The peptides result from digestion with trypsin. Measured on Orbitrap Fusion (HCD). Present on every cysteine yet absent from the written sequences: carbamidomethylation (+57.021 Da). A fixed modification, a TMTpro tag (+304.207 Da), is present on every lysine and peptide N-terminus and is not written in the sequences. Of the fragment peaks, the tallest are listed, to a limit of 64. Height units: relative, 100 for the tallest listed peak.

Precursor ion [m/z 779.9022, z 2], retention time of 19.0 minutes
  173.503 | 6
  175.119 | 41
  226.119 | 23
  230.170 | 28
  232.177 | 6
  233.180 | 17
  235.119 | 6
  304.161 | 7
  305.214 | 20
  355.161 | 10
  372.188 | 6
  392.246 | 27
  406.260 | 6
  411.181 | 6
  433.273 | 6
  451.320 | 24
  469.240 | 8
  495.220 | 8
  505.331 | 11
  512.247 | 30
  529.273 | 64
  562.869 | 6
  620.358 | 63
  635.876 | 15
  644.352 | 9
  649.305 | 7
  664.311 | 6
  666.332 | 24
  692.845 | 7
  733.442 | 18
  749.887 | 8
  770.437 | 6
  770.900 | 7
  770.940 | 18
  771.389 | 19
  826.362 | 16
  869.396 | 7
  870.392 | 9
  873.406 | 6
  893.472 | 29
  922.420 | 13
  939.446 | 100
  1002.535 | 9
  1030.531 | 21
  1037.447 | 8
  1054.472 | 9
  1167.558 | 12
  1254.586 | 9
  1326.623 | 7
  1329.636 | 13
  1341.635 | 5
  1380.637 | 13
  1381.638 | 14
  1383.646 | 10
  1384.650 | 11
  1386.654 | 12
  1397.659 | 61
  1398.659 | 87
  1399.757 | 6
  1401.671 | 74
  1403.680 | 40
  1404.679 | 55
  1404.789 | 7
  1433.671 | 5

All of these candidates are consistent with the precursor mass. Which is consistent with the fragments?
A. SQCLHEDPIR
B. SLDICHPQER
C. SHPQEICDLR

SLDICHPQER, labeled B. The number of matched b and y ions is 4 for A, 15 for B and 4 for C.

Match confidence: 99%
Ion assignments: y1+ (175.119); y2+ (304.161); y4+ (529.273); y5+ (666.332); y6+ (826.362); y7+ (939.446); y8+ (1054.472); y9+ (1167.558); b1+ (392.246); b2+ (505.331); b3+ (620.358); b4+ (733.442); b5+ (893.472); b6+ (1030.531); b9++ (692.845); y4-NH3+ (512.247); y5-NH3+ (649.305); y7-NH3+ (922.420); y8-NH3+ (1037.447); a6+ (1002.535); prec-H2O++ (770.900); prec-NH3++ (771.389); int PQ (226.119); int HP (235.119); int PQE (355.161); int ICH (411.181); intact tag (305.214)